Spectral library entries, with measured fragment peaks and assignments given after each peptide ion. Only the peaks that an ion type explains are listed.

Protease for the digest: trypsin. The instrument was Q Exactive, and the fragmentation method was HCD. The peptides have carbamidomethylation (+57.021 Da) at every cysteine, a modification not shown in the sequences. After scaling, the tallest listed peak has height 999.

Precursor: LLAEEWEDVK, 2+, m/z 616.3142
1118.536 = 42 [y(9)+]
1005.450 = 305 [y(8)+]
934.413 = 79 [y(7)+]
805.371 = 78 [y(6)+]
676.328 = 83 [y(5)+]
560.197 = 23 [int. EWED]
490.250 = 59 [y(4)+]
431.155 = 49 [int. WED]
361.207 = 76 [y(3)+]
330.129 = 53 [int. AEE]
316.129 = 36 [int. EW]
298.212 = 36 [b(3)+]
298.118 = 27 [int. EW-H2O]
259.092 = 25 [int. EE]
246.181 = 113 [y(2)+]
227.175 = 283 [b(2)+]
201.087 = 85 [int. AE]
199.180 = 653 [a(2)+]
185.128 = 43 [int. LA]
173.092 = 47 [int. AE-CO]
159.091 = 68 [immonium W]
157.133 = 37 [int. LA-CO]
147.113 = 94 [y(1)+]
130.086 = 48 [y(1)-NH3+]
129.102 = 110 [y(1)-H2O+]
102.055 = 44 [immonium E]
86.097 = 999 [immonium L/I]
Estimated confidence: almost certain, 99%